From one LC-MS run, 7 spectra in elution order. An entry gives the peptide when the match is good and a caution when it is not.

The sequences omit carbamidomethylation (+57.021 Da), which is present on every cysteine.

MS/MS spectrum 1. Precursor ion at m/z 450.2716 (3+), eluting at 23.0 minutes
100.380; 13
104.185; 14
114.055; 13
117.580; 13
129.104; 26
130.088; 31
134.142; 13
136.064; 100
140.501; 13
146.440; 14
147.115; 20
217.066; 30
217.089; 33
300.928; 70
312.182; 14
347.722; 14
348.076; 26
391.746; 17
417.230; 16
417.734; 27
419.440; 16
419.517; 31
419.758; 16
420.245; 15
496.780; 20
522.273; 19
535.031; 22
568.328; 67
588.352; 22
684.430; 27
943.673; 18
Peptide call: none found
Neutral mass: 1347.793 Da

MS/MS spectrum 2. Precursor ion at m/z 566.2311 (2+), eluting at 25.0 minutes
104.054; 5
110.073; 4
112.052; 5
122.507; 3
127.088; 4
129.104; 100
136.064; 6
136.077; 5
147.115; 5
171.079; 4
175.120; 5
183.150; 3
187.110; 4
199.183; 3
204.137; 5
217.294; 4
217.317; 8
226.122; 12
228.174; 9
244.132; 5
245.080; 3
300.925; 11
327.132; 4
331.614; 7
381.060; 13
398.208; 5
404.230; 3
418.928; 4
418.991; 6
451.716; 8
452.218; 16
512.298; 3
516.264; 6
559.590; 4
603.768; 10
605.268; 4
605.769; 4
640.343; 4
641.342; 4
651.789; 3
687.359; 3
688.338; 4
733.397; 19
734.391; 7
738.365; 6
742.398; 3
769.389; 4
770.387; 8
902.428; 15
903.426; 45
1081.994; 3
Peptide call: unassigned
Neutral mass: 1130.448 Da

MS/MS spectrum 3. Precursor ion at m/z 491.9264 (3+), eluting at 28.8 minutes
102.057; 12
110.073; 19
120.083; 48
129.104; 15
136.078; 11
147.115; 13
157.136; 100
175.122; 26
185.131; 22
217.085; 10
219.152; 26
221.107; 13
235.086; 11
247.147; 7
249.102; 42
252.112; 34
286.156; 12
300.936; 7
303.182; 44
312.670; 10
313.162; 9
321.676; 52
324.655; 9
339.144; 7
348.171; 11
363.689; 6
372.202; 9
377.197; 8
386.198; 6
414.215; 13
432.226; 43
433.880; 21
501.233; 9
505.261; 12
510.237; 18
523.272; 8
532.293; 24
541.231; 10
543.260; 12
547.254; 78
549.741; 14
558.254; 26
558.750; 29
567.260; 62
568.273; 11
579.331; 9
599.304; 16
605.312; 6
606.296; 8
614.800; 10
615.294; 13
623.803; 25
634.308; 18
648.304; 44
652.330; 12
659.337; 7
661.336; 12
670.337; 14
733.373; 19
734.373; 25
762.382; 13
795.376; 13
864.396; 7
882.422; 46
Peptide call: YVHQAITEGSNVR
Confidence: 85%
Competing matches: other (15%)
Explained intensity: 10%; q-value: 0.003; Neutral mass: 1472.757 Da
Peaks accounted for: y1 +R = 175.122, y5 = 532.293, y6 +E = 661.336, y7 +T = 762.382, b5 = 599.304, imm E = 102.057, imm H = 110.073, imm Y = 136.078

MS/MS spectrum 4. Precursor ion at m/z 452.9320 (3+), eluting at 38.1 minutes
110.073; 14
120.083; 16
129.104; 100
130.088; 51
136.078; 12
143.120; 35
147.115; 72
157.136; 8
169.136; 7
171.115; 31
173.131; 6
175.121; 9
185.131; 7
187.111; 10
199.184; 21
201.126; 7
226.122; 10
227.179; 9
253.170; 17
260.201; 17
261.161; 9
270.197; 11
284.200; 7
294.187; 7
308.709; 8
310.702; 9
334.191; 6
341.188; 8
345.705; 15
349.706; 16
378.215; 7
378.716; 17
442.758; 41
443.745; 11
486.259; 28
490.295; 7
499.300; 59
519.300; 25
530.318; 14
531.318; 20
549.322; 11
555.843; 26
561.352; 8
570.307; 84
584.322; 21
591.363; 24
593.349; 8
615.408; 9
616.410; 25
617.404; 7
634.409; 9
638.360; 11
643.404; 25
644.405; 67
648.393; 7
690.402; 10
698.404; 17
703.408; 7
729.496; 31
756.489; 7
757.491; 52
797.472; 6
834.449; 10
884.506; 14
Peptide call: not identified
Neutral mass: 1355.774 Da

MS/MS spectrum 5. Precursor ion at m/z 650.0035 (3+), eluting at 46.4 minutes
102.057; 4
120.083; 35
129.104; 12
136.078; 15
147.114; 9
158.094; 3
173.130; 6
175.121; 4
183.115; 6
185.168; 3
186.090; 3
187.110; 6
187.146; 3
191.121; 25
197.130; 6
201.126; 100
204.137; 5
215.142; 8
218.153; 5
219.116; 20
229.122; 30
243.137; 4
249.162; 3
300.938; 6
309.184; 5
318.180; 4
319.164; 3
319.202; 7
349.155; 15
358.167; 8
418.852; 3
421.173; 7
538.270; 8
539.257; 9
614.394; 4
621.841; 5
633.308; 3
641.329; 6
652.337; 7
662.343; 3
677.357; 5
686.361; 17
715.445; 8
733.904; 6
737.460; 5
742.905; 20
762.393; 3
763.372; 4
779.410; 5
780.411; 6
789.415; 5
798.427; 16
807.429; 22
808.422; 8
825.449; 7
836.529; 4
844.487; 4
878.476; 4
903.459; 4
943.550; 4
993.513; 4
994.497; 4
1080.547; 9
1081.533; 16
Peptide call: no confident match
Neutral mass: 1946.989 Da

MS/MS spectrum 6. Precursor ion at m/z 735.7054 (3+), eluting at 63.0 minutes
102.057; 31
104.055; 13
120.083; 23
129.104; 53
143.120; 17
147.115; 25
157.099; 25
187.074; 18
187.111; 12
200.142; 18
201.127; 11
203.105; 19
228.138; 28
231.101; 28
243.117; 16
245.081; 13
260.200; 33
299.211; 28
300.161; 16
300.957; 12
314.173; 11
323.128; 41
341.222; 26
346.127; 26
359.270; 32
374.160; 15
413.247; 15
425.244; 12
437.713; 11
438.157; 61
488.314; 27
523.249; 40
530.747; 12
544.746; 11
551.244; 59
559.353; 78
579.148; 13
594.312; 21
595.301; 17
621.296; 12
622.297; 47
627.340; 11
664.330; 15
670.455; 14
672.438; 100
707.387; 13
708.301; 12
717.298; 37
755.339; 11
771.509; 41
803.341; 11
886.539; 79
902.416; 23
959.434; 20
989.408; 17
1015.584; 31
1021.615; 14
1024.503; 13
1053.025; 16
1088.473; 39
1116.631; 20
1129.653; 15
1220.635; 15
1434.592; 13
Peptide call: no peptide assigned
Neutral mass: 2204.094 Da

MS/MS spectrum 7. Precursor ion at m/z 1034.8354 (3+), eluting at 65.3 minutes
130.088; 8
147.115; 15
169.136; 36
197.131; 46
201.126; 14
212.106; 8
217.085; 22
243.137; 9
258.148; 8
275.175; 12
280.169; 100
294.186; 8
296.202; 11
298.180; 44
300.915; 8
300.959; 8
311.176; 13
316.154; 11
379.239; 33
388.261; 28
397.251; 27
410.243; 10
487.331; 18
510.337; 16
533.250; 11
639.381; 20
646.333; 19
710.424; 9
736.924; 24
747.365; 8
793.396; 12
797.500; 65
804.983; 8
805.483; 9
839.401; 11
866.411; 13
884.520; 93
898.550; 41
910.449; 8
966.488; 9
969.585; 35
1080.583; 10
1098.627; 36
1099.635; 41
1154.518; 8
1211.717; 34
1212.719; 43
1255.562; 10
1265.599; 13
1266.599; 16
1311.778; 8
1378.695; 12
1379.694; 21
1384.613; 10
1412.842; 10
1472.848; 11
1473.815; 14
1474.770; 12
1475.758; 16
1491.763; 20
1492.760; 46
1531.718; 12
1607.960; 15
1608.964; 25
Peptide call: SEVPVKDTWDLTSIFETDEAWETEFK
Confidence: 90%
Explained intensity: 10%; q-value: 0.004; Source protein: Oligopeptidase F (pepF, A0A1D2KUE0); Neutral mass: 3101.484 Da
Peaks accounted for: y1 +K = 147.115, y2 +F = 294.186, y6 = 839.401, y7 +A = 910.449, y9 +DE = 1154.518, y10 +T = 1255.562, y11 +E = 1384.613, y14++ +SIF = 866.411, b2 +SE = 217.085, b3 +V = 316.154, y1-NH3 = 130.088, b17-NH3++ = 966.488

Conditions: Conditions of this sample: material: bacterial cells; medium: meat simulation medium; time: exponential growth phase. Cleaved with trypsin. Instrument: Q Exactive HF-X, HCD.